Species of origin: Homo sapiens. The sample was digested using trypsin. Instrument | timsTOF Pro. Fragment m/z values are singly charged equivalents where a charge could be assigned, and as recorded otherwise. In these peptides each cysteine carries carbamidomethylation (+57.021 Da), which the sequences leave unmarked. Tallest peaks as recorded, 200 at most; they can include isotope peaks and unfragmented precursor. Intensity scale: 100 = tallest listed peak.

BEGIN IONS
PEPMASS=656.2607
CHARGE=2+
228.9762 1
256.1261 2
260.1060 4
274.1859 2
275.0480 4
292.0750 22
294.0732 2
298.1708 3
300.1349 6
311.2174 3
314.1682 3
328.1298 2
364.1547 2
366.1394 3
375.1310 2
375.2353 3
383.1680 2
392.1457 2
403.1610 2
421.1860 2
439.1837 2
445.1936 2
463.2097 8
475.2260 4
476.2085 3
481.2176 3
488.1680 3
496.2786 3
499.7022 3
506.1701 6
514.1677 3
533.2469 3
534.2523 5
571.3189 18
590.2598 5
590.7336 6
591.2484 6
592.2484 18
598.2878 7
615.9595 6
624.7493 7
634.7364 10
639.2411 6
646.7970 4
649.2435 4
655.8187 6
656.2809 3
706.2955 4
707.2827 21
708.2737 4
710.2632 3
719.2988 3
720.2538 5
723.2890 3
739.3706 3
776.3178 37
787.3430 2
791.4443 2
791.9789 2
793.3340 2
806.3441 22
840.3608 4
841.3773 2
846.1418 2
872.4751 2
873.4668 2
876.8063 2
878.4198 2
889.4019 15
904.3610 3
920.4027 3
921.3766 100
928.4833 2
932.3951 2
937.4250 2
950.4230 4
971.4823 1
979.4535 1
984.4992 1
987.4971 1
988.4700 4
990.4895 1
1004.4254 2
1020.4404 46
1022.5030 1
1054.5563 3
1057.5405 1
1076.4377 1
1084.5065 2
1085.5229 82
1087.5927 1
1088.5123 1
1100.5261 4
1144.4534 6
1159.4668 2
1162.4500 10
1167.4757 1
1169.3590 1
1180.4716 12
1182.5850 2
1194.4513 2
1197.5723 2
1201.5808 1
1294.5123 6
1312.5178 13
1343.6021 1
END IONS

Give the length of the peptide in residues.
Number of residues: 10.

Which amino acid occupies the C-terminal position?
Arginine [R].

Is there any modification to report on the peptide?
Yes. Modification entry: deamidation on N6.

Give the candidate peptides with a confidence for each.
MCVDVN(deam)ECQR, 0.99

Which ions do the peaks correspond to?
[(921.3766, "y7"), (1020.4404, "y8"), (806.3441, "y6"), (292.0750, "b2"), (707.2827, "y5"), (592.2484, "y4"), (1180.4716, "y9"), (1162.4500, "y9-H2O"), (463.2097, "y3"), (506.1701, "b4"), (590.7336, "y9^2"), (720.2538, "b6"), (260.1060, "int(CV)"), (488.1680, "b4-H2O"), (314.1682, "int(VDV)"), (904.3610, "y7-NH3"), (445.1936, "y3-H2O"), (375.1310, "int(CVD)")]

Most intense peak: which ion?
The ion at m/z 921.3766 is y7, corresponding to the last 7 residues (DVNECQR), charge 1+.

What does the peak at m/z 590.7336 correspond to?
The peak at m/z 590.7336 is the ion y9^2, which here means the last 9 residues (CVDVNECQR), charge 2+.